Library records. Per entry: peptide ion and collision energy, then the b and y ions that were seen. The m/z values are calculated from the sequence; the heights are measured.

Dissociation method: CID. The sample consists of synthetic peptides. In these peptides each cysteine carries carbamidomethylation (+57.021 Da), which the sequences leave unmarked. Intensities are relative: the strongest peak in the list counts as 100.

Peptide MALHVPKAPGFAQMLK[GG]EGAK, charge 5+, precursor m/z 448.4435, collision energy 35
```
147.113 2.0 (y1);
203.085 2.0 (b2);
218.150 1.0 (y2);
227.118 3.0 (b4^2);
253.817 1.0 (y6^3);
259.820 1.0 (b7^3);
275.171 9.0 (y3);
276.652 9.0 (b5^2);
283.499 1.0 (b8^3);
297.497 1.0 (y7^3);
316.169 2.0 (b3);
323.680 6.0 (y5^2);
334.857 3.0 (b10^3);
340.183 2.0 (y8^3);
363.862 7.0 (y9^3);
380.222 13.0 (y6^2);
383.879 6.0 (b11^3);
389.226 2.0 (b7^2);
404.214 19.0 (y4);
407.558 15.0 (b12^3);
412.885 10.0 (y10^3);
424.744 8.0 (b8^2);
431.892 8.0 (y11^3);
453.228 11.0 (b4);
464.243 6.0 (y12^3);
473.271 1.0 (b9^2);
487.922 7.0 (y13^3);
493.925 2.0 (b14^3);
501.781 25.0 (b10^2);
509.771 40.0 (y8^2);
530.620 3.0 (y14^3);
531.620 23.0 (b15^3);
545.290 17.0 (y9^2);
552.296 8.0 (b5);
562.971 100.0 (y15^3);
575.315 34.0 (b11^2);
595.994 7.0 (y16^3);
610.834 15.0 (b12^2);
612.332 5.0 (b16^3);
618.824 2.0 (y10^2);
641.680 2.0 (y17^3);
646.352 25.0 (y5);
647.335 9.0 (y11^2);
649.349 2.0 (b6);
674.354 1.0 (b18^3);
674.863 34.0 (b13^2);
695.861 3.0 (y12^2);
731.380 3.0 (y13^2);
740.384 7.0 (b14^2);
759.436 5.0 (y6);
796.926 3.0 (b15^2);
890.476 2.0 (y7)
```

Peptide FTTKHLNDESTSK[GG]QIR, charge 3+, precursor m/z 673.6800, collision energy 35
```
239.637 4.0 (b4^2);
249.123 9.0 (b2);
288.203 19.0 (y2);
329.703 6.0 (y4^2);
350.171 3.0 (b3);
364.708 5.0 (b6^2);
373.219 100.0 (y5^2);
416.262 37.0 (y3);
421.730 14.0 (b7^2);
423.743 20.0 (y6^2);
467.259 15.0 (y7^2);
478.266 4.0 (b4);
479.243 39.0 (b8^2);
531.781 23.0 (y8^2);
543.764 72.0 (b9^2);
587.280 53.0 (b10^2);
589.294 19.0 (y9^2);
615.325 14.0 (b5);
637.804 40.0 (b11^2);
646.315 33.0 (y10^2);
658.399 49.0 (y4);
681.320 2.0 (b12^2);
702.857 19.0 (y11^2);
728.409 25.0 (b6);
745.432 66.0 (y5);
771.387 42.0 (y12^2);
802.389 15.0 (b13^2);
835.434 15.0 (y13^2);
842.452 16.0 (b7);
846.479 59.0 (y6);
866.418 23.0 (b14^2);
885.958 86.0 (y14^2);
922.961 49.0 (b15^2);
933.511 55.0 (y7);
936.482 24.0 (y15^2);
957.479 26.0 (b8);
1062.554 16.0 (y8);
1086.521 15.0 (b9);
1173.553 7.0 (b10);
1177.581 7.0 (y9);
1274.601 3.0 (b11);
1291.624 4.0 (y10);
1361.633 2.0 (b12)
```

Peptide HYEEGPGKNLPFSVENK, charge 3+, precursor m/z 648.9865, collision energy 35
```
245.137 1.0 (y4^2);
261.156 8.0 (y2);
301.130 16.0 (b2);
357.148 1.0 (b6^2);
362.187 1.0 (y6^2);
390.198 4.0 (y3);
410.714 9.0 (y7^2);
430.172 4.0 (b3);
449.706 3.0 (b8^2);
467.256 2.0 (y8^2);
489.267 3.0 (y4);
506.728 8.0 (b9^2);
524.277 2.0 (y9^2);
559.215 15.0 (b4);
563.270 40.0 (b10^2);
576.299 10.0 (y5);
588.325 4.0 (y10^2);
611.796 4.0 (b11^2);
616.236 22.0 (b5);
616.835 12.0 (y11^2);
665.362 4.0 (y12^2);
685.330 7.0 (b12^2);
693.872 24.0 (y13^2);
713.289 3.0 (b6);
723.367 7.0 (y6);
728.846 7.0 (b13^2);
758.394 8.0 (y14^2);
770.310 18.0 (b7);
778.381 8.0 (b14^2);
820.420 100.0 (y7);
822.915 21.0 (y15^2);
842.902 25.0 (b15^2);
898.405 17.0 (b8);
899.923 14.0 (b16^2);
904.447 39.0 (y16^2);
933.504 12.0 (y8);
1047.547 14.0 (y9);
1125.532 6.0 (b10)
```

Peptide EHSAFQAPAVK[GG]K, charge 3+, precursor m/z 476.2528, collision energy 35
```
328.708 100.0 (y5^2);
350.656 8.0 (b6^2);
364.227 9.0 (y6^2);
386.175 37.0 (b7^2);
389.251 3.0 (y2);
425.178 2.0 (b4);
428.256 1.0 (y7^2);
434.701 3.0 (b8^2);
488.319 6.0 (y3);
501.790 2.0 (y8^2);
519.754 1.0 (b10^2);
559.356 6.0 (y4);
572.246 3.0 (b5);
580.825 2.0 (y10^2);
640.823 2.0 (b11^2);
649.354 1.0 (y11^2);
656.409 57.0 (y5);
700.305 5.0 (b6);
727.446 6.0 (y6);
771.342 22.0 (b7)
```

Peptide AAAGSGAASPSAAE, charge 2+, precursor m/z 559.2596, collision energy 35
```
214.119 2.0 (b3);
219.098 13.0 (y2);
271.140 1.0 (b4);
290.135 3.0 (y3);
358.172 3.0 (b5);
377.167 1.0 (y4);
415.194 8.0 (b6);
474.219 100.0 (y5);
486.231 26.0 (b7);
632.289 14.0 (y7);
644.300 48.0 (b9);
703.326 3.0 (y8);
741.353 2.0 (b10);
760.347 7.0 (y9);
828.385 6.0 (b11);
847.379 2.0 (y10);
899.422 37.0 (b12);
904.401 6.0 (y11);
970.459 53.0 (b13)
```

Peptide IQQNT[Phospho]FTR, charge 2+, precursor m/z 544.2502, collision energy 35
```
175.119 15.0 (y1);
242.150 100.0 (b2);
276.167 35.0 (y2);
370.208 21.0 (b3);
423.235 47.0 (y3);
484.251 11.0 (b4);
487.708 89.0 (y7^2);
604.249 13.0 (y4);
718.292 44.0 (y5);
812.334 9.0 (b6);
846.351 36.0 (y6);
913.382 3.0 (b7)
```

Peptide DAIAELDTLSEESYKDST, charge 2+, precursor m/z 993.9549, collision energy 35
```
300.155 3.0 (b3);
322.124 2.0 (y3);
371.193 4.0 (b4);
450.219 26.0 (y4);
500.235 11.0 (b5);
613.283 29.0 (y5);
700.315 31.0 (y6);
728.346 9.0 (b7);
829.394 40.0 (b8);
833.396 6.0 (b15^2);
844.381 9.0 (y15^2);
890.910 49.0 (b16^2);
900.923 6.0 (y16^2);
934.426 100.0 (b17^2);
936.441 6.0 (y17^2);
942.478 50.0 (b9);
958.400 16.0 (y8);
1029.510 15.0 (b10);
1045.432 62.0 (y9);
1158.552 17.0 (b11);
1259.564 14.0 (y11);
1287.595 33.0 (b12);
1374.627 37.0 (b13);
1487.675 10.0 (y13);
1537.690 24.0 (b14);
1616.717 6.0 (y14);
1665.785 18.0 (b15);
1687.755 6.0 (y15);
1780.812 17.0 (b16)
```

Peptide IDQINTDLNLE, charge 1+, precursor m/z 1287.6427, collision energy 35
```
584.304 2.0 (b5);
685.352 5.0 (b6);
704.346 3.0 (y6);
800.378 13.0 (b7);
818.389 9.0 (y7);
913.463 24.0 (b8);
931.473 3.0 (y8);
1027.505 28.0 (b9);
1059.532 4.0 (y9);
1140.589 100.0 (b10)
```

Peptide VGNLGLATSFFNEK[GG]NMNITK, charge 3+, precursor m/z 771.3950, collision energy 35
```
248.160 2.0 (y2);
271.140 7.0 (b3);
361.245 2.0 (y3);
384.224 8.0 (b4);
441.246 3.0 (b5);
475.287 4.0 (y4);
481.758 3.0 (y7^2);
546.279 2.0 (y8^2);
554.330 5.0 (b6);
603.301 5.0 (y9^2);
606.328 4.0 (y5);
625.367 3.0 (b7);
676.835 7.0 (y10^2);
720.371 8.0 (y6);
726.414 5.0 (b8);
750.369 12.0 (y11^2);
793.885 8.0 (y12^2);
796.907 3.0 (b14^2);
813.446 3.0 (b9);
844.409 42.0 (y13^2);
853.928 2.0 (b15^2);
879.928 48.0 (y14^2);
919.449 3.0 (b16^2);
936.470 23.0 (y15^2);
960.515 2.0 (b10);
962.509 6.0 (y7);
964.980 100.0 (y16^2);
1021.522 14.0 (y17^2);
1033.012 3.0 (b18^2);
1078.544 10.0 (y18^2);
1083.536 3.0 (b19^2);
1091.551 3.0 (y8);
1107.583 18.0 (b11);
1205.594 3.0 (y9);
1352.663 2.0 (y10)
```

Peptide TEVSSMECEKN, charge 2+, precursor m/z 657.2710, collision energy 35
```
231.098 17.0 (b2);
261.156 4.0 (y2);
330.166 14.0 (b3);
390.198 2.0 (y3);
417.198 5.0 (b4);
449.176 1.0 (y7^2);
492.692 7.0 (y8^2);
504.230 3.0 (b5);
542.226 22.0 (y9^2);
550.229 42.0 (y4);
591.244 100.0 (b10^2);
606.747 3.0 (y10^2);
635.271 22.0 (b6);
679.272 12.0 (y5);
764.313 9.0 (b7);
810.312 21.0 (y6);
897.344 16.0 (y7);
924.344 3.0 (b8);
984.376 47.0 (y8);
1053.386 17.0 (b9);
1083.445 33.0 (y9);
1181.481 21.0 (b10)
```